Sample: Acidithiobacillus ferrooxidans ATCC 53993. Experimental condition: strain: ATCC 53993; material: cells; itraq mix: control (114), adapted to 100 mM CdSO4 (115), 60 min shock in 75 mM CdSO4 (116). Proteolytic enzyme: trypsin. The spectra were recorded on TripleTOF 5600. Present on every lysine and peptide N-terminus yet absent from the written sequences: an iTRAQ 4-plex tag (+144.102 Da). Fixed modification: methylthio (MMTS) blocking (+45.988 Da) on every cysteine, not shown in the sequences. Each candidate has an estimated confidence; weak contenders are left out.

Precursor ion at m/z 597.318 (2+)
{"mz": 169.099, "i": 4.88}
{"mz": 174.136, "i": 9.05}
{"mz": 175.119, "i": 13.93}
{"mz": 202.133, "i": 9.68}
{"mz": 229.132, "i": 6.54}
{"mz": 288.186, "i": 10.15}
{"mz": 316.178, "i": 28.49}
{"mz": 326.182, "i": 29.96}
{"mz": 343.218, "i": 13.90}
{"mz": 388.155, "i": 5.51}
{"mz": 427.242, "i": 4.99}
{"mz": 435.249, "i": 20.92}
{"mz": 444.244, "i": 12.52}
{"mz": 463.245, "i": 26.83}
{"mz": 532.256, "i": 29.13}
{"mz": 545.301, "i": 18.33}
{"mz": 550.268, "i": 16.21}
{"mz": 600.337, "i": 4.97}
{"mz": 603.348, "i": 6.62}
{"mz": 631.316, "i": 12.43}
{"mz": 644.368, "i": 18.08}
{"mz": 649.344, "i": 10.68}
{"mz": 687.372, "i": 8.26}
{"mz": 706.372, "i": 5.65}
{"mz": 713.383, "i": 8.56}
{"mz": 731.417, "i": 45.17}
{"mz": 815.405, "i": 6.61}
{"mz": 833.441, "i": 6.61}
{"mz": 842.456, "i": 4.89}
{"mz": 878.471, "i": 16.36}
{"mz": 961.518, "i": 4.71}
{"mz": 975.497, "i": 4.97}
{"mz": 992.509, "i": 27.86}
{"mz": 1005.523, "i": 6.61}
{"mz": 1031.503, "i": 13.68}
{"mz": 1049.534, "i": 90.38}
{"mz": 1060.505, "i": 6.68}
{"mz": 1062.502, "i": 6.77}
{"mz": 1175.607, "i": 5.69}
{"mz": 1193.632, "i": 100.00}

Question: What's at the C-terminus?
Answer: R, arginine.

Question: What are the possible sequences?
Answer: GNFSVTTPAR
Est. probability: 99%

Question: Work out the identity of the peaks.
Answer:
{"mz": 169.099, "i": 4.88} PA internal
{"mz": 174.136, "i": 9.05} a1
{"mz": 175.119, "i": 13.93} y1
{"mz": 202.133, "i": 9.68} b1
{"mz": 229.132, "i": 6.54} y2-NH3
{"mz": 288.186, "i": 10.15} none
{"mz": 316.178, "i": 28.49} b2
{"mz": 326.182, "i": 29.96} y3-NH3
{"mz": 343.218, "i": 13.90} none
{"mz": 388.155, "i": 5.51} none
{"mz": 427.242, "i": 4.99} none
{"mz": 435.249, "i": 20.92} a3
{"mz": 444.244, "i": 12.52} none
{"mz": 463.245, "i": 26.83} b3
{"mz": 532.256, "i": 29.13} b4-H2O
{"mz": 545.301, "i": 18.33} y5
{"mz": 550.268, "i": 16.21} b4
{"mz": 600.337, "i": 4.97} none
{"mz": 603.348, "i": 6.62} none
{"mz": 631.316, "i": 12.43} none
{"mz": 644.368, "i": 18.08} y6
{"mz": 649.344, "i": 10.68} b5
{"mz": 687.372, "i": 8.26} none
{"mz": 706.372, "i": 5.65} none
{"mz": 713.383, "i": 8.56} y7-H2O
{"mz": 731.417, "i": 45.17} y7
{"mz": 815.405, "i": 6.61} none
{"mz": 833.441, "i": 6.61} b7-H2O
{"mz": 842.456, "i": 4.89} none
{"mz": 878.471, "i": 16.36} y8
{"mz": 961.518, "i": 4.71} none
{"mz": 975.497, "i": 4.97} y9-NH3
{"mz": 992.509, "i": 27.86} y9
{"mz": 1005.523, "i": 6.61} none
{"mz": 1031.503, "i": 13.68} none
{"mz": 1049.534, "i": 90.38} none
{"mz": 1060.505, "i": 6.68} none
{"mz": 1062.502, "i": 6.77} none
{"mz": 1175.607, "i": 5.69} none
{"mz": 1193.632, "i": 100.00} none

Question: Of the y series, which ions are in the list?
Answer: y1, y5, y6, y7, y8 and y9.

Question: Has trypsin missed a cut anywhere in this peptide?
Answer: Zero.

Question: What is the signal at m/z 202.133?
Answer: m/z 202.133 = b1; the first residue (G), charge 1+.

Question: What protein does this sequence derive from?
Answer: CsoS2 (csoS2, Q9X5Z2), residues 612 to 621 (not unique: other genes encoding it, 2).